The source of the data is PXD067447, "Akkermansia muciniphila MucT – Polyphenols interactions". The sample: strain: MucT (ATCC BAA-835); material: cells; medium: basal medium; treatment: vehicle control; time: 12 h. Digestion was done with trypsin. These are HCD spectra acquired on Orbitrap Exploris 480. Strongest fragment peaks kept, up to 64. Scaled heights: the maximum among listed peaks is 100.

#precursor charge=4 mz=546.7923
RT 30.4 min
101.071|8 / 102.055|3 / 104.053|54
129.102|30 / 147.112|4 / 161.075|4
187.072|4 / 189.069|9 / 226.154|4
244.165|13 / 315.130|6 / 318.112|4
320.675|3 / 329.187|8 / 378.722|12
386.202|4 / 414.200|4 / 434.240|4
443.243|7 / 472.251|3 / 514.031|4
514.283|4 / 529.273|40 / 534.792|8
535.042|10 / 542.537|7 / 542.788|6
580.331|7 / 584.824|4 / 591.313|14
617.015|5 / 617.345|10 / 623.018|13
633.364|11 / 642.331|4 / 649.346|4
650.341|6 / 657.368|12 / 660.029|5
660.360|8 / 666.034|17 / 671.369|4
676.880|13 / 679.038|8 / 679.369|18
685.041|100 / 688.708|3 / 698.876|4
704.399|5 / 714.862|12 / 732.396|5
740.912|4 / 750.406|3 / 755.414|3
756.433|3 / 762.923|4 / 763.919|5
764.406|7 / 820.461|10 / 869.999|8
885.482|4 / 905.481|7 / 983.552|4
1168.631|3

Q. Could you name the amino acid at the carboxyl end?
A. Lysine, i.e. K.

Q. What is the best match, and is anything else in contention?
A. MGEQVLKRLEDEVKGGGNPK
Match probability: 99%

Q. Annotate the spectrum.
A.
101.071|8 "immonium Q" / 102.055|3 "immonium E" / 104.053|54 "immonium M"
129.102|30 "y1-H2O" / 147.112|4 "y1" / 161.075|4 "a2"
187.072|4 "internal-GE" / 189.069|9 "b2" / 226.154|4 "y2-H2O"
244.165|13 "y2" / 315.130|6 "internal-GEQ" / 318.112|4 "b3"
320.675|3 "y7-NH3 2+" / 329.187|8 "y7 2+" / 378.722|12 "y8 2+"
386.202|4 "unknown" / 414.200|4 "internal-GEQV" / 434.240|4 "y9-H2O 2+"
443.243|7 "y9 2+" / 472.251|3 "y5" / 514.031|4 "y19 4+"
514.283|4 "y19 4+ iso1" / 529.273|40 "y6" / 534.792|8 "unknown"
535.042|10 "unknown" / 542.537|7 "precursor-NH3 4+" / 542.788|6 "precursor-NH3 4+ iso1"
580.331|7 "y16 3+" / 584.824|4 "unknown" / 591.313|14 "unknown"
617.015|5 "unknown" / 617.345|10 "unknown" / 623.018|13 "y17 3+"
633.364|11 "unknown" / 642.331|4 "unknown" / 649.346|4 "unknown"
650.341|6 "b11 2+" / 657.368|12 "y7" / 660.029|5 "unknown"
660.360|8 "unknown" / 666.034|17 "y18 3+" / 671.369|4 "unknown"
676.880|13 "unknown" / 679.038|8 "unknown" / 679.369|18 "unknown"
685.041|100 "y19 3+" / 688.708|3 "unknown" / 698.876|4 "unknown"
704.399|5 "unknown" / 714.862|12 "b12 2+" / 732.396|5 "unknown"
740.912|4 "unknown" / 750.406|3 "unknown" / 755.414|3 "unknown"
756.433|3 "y8" / 762.923|4 "unknown" / 763.919|5 "y14 2+"
764.406|7 "unknown" / 820.461|10 "y15 2+" / 869.999|8 "y16 2+"
885.482|4 "y9" / 905.481|7 "unknown" / 983.552|4 "unknown"
1168.631|3 "unknown"